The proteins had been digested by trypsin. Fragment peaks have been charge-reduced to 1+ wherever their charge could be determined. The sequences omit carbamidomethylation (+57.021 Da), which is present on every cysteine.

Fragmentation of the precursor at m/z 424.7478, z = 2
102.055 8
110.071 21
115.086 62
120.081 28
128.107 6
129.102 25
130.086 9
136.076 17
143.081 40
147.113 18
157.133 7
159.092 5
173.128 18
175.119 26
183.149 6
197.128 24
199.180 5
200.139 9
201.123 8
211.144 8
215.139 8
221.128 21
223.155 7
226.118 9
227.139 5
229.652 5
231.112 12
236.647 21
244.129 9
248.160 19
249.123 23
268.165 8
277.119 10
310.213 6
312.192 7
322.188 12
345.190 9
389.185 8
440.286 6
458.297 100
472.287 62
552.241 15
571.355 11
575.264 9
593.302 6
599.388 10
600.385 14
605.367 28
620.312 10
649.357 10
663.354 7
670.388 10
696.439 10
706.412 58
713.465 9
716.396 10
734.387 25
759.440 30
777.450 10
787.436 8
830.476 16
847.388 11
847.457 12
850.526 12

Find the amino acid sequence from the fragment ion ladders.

The precursor appears at m/z 424.7478 with charge 2+; its neutral mass is 847.481 Da.

y-ion series, C-terminus onward, starting at 19.018 (water plus a proton):
y1 147.113: +128.095 = K
y2 248.160: +101.047 = T
y4 458.297: +210.137 = a mass that would fit L/I + P
y5 605.367: +147.070 = F
y6 706.412: +101.045 = T
y7 777.450: +71.038 = A
From the last y ion up to MH+: 71.04 = A

b series from the N-terminal end, starting value H+ (1.007):
b2 143.081: +142.074 = tentatively A + A
b3 244.129: +101.048 = T

That gives AATF(210.137 Da)TK; these steps do not settle the rest.

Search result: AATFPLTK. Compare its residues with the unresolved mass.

210.137 Da is PL, whose residues add up to 210.137.
The peptide's calculated mass is 847.480 Da.

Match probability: 99%
Labelled peaks: 115.086: a2 | 120.081: immonium F | 129.102: y1-H2O | 130.086: y1-NH3 | 143.081: b2 | 147.113: y1 | 183.149: internal PL-CO | 197.128: internal LT-H2O | 211.144: internal PL | 215.139: internal LT | 221.128: internal TF-CO | 226.118: b3-H2O | 229.652: y4²⁺ | 231.112: internal TF-H2O | 244.129: b3 | 248.160: y2 | 249.123: internal TF | 312.192: internal PLT | 440.286: y4-H2O | 458.297: y4 | 605.367: y5 | 706.412: y6 | 759.440: y7-H2O | 777.450: y7